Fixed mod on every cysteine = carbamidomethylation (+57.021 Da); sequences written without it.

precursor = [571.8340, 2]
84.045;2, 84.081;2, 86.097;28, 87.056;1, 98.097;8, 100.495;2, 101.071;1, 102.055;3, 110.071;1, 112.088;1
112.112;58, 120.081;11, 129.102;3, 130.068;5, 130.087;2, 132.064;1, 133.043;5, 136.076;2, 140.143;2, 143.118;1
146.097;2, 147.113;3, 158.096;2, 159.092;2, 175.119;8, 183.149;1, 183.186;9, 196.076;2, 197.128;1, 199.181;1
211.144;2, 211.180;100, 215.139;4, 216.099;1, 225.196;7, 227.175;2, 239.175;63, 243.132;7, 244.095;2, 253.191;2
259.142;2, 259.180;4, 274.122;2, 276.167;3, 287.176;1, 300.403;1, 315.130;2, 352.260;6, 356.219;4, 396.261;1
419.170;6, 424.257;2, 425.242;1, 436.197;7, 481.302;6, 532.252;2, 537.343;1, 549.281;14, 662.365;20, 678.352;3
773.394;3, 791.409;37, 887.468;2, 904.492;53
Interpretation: (+26.02)-VLIEILCTR (fairly confident)
Theoretical neutral mass: 1141.6529 Da | Backbone bonds with an ion: 7 of 8 | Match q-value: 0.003 | Measured neutral mass: 1141.653 Da
Fragment assignments: immonium E-H2O 84.045 | immonium L/I 86.097 | a1 98.097 | immonium E 102.055 | immonium R-NH3 112.088 | immonium C(cam) 133.043 | y1 175.119 | int(LI-CO) 199.181 | a2 211.180 | int(IE-CO) 215.139 | int(LI) 227.175 | b2 239.175 | int(IE) 243.132 | y2-NH3 259.142 | int(LC) 274.122 | y2 276.167 | b3 352.260 | int(LIE) 356.219 | y3-NH3 419.170 | y3 436.197 | b4 481.302 | y4-NH3 532.252 | y4 549.281 | y5 662.365 | y6-H2O 773.394 | y6 791.409 | y7-NH3 887.468 | y7 904.492

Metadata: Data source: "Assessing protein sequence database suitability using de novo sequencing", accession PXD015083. The study evaluates automated de novo peptide sequencing as a way to judge whether tandem mass spectra contain peptide spectra and whether a protein sequence database suits a sample from unsequenced species or mixed communities. Various samples were analysed, including human cells, nematodes, insects, cave bear bone, fish hydrogel and glacial silt; this run is the ampullae of Lorenzini hydrogel from a little skate. Recorded for this sample: organism: Leucoraja erinacea (little skate); material: ampullae of Lorenzini hydrogel; extract: tryptic digest, MCX solid phase extraction. The sample was digested using trypsin. Fragmentation: HCD.